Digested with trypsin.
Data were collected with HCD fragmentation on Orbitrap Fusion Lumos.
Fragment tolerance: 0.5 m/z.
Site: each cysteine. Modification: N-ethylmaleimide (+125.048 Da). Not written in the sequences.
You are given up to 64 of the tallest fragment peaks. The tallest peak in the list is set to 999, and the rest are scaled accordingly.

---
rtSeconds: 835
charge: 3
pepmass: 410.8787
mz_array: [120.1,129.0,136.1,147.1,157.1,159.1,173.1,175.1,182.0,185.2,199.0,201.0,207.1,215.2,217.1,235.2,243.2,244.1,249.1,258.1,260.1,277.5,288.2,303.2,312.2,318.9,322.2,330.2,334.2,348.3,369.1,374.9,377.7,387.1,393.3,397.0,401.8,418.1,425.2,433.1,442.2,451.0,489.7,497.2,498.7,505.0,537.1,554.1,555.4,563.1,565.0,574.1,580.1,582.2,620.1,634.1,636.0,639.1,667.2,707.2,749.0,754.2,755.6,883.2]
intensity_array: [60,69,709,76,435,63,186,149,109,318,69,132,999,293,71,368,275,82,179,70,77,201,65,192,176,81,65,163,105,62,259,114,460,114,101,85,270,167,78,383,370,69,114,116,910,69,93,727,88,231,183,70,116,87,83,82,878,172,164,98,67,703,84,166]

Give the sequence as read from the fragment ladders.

Given a precursor m/z of 410.8787 and a charge of 3+, the neutral mass equals 1229.614 Da.

Series: y; read from: C-terminus; start: water plus a proton (19.018):
y1 175.1: +156.1 = R
y2 312.2: +137.1 = H
y3 369.1: +56.9 = G
y4 497.2: +128.1 = K/Q
y5 554.1: +56.9 = G
y6 667.2: +113.1 = L/I
y7 754.2: +87.0 = S
y8 883.2: +129.0 = E
MH+ - last y ion: 347.4 = a gap, not read here

b series | from N-terminus | start H+ (1.007):
b2 235.2: +234.2 = a mass that would fit A + Y, or F + S, or H + P, or M(+15.99) + S
b3 348.3: +113.1 = L/I

These steps get as far as [gap 234.2]LESLG(K/Q)GHR, leaving the gaps open. I and L are not distinguished.

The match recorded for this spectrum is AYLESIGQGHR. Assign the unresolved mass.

234.2 Da is AY, whose residues add up to 234.100.
Whole peptide: calculated 1229.615 Da, measured 1229.614.

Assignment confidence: confident, 99%
Peak identities: 175.1: y(1); 312.2: y(2); 369.1: y(3); 185.2: y(3)^2; 497.2: y(4); 249.1: y(4)^2; 554.1: y(5); 277.5: y(5)^2; 667.2: y(6); 334.2: y(6)^2; 754.2: y(7); 377.7: y(7)^2; 883.2: y(8); 442.2: y(8)^2; 498.7: y(9)^2; 580.1: y(10)^2; 235.2: b(2); 348.3: b(3); 217.1: b(2)-H2O; 451.0: b(9)-H2O^2; 207.1: a(2); 330.2: b(3)-H2O or b(6)-H2O^2; 136.1: Y immonium